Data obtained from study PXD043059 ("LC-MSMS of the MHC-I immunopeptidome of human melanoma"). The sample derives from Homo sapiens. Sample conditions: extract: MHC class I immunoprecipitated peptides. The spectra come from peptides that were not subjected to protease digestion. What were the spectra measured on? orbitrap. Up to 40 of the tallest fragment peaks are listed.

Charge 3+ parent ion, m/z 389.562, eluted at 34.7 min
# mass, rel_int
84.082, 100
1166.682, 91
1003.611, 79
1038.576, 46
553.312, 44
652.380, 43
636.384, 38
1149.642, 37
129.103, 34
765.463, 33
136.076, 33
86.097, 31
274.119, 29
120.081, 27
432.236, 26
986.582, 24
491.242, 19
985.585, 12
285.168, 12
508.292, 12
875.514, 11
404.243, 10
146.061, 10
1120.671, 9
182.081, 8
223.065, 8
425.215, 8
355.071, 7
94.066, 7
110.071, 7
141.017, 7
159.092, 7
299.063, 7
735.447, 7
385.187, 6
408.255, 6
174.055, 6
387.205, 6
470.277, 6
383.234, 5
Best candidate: KSWIVKRSY (0.99)
Modifications: none | Cleavages seen: 6 of 8 | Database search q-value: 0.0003 | Source protein: Rho GTPase-activating protein 32 (ARHGAP32, A7KAX9) | Protein positions: 165-173 | Precursor neutral mass: 1165.664 Da | Residues whose order the peaks leave open: S2-W3, R7-S8
Explained peaks: 84.082: K-NH3 immonium, 86.097: L/I immonium, 136.076: Y immonium, 159.092: W immonium, 182.081: y1, 383.234: y6^2, 385.187: b3-NH3, 387.205: int. SWI, 425.215: y3, 553.312: y4, 652.380: y5, 765.463: y6, 985.585: b8, 1038.576: y8